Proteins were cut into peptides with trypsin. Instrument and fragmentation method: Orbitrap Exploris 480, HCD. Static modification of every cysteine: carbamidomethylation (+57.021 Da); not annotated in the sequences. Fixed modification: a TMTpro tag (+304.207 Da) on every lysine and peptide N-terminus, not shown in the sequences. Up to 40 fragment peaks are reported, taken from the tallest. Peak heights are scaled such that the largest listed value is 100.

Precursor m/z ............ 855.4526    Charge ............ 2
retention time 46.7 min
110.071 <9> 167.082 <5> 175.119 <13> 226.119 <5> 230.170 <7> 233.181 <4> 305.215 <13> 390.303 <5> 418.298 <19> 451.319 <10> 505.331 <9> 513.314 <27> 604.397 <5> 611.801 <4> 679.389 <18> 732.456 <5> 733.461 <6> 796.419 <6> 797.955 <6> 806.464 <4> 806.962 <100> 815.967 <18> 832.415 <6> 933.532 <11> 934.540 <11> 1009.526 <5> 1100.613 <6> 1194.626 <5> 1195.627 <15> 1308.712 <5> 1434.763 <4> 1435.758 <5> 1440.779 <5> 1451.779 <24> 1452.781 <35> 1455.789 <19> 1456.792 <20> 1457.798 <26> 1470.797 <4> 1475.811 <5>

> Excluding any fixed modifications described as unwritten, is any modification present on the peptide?
Yes, this peptide carries phosphorylation on S8.

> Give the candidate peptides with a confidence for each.
LSVQSNPS[Phospho]PQLR (prob. 99%)

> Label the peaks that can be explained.
y1 at 175.119; whole tag at 305.215; a1 at 390.303; b1 at 418.298; b2 at 505.331; y4 at 513.314; b3 at 604.397; y6-H3PO4 at 679.389; b4 at 732.456; precursor-H3PO4++ at 806.464; b6 at 933.532; b6 13C at 934.540; y11-H3PO4 at 1194.626

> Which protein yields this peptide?
Zinc finger CCCH domain-containing protein 11A (ZC3H11A, O75152), residues 125 to 136 (not unique: other genes encoding it, 1).

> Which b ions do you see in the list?
b1, b2, b3, b4 and b6.

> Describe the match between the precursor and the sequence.
Theory gives m/z 855.4490; the error is then +4.2 ppm.